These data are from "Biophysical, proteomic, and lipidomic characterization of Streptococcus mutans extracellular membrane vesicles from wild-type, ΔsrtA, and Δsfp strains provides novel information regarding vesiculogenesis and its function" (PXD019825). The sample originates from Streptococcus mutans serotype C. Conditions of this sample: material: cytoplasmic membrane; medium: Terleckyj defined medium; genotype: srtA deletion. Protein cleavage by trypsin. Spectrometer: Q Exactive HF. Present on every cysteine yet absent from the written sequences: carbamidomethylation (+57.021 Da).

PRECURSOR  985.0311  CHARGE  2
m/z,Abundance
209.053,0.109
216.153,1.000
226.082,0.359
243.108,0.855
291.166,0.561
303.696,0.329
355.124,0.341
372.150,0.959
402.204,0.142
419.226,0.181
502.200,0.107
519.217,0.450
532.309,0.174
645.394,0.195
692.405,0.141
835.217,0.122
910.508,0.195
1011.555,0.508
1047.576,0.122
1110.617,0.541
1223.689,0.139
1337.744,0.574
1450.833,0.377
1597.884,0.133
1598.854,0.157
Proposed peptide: NQEFINIVTHQLLQSGK
Estimated confidence: 99%
Close rivals: none
Modifications: none
Chemical formula: C87H141N25O27
Monoisotopic mass: 1968.0429 Da
Error: +2.4 ppm
Intensity explained: 77%
Source protein: DUF1129 domain-containing protein (IGS65_009185, A0AAX1K249)
Location: 10-26
Taxon: Streptococcus mutans
Order not fixed by the main ion series: N1-Q2, H10-Q11, S15-K17
Explained peaks: 226.082 = b2-NH3; 243.108 = b2; 291.166 = y3; 355.124 = b3-NH3; 372.150 = b3; 402.204 = y4-NH3; 419.226 = y4; 502.200 = b4-NH3; 519.217 = b4; 532.309 = y5; 645.394 = y6; 910.508 = y8; 1011.555 = y9; 1110.617 = y10; 1223.689 = y11; 1337.744 = y12; 1450.833 = y13; 1597.884 = y14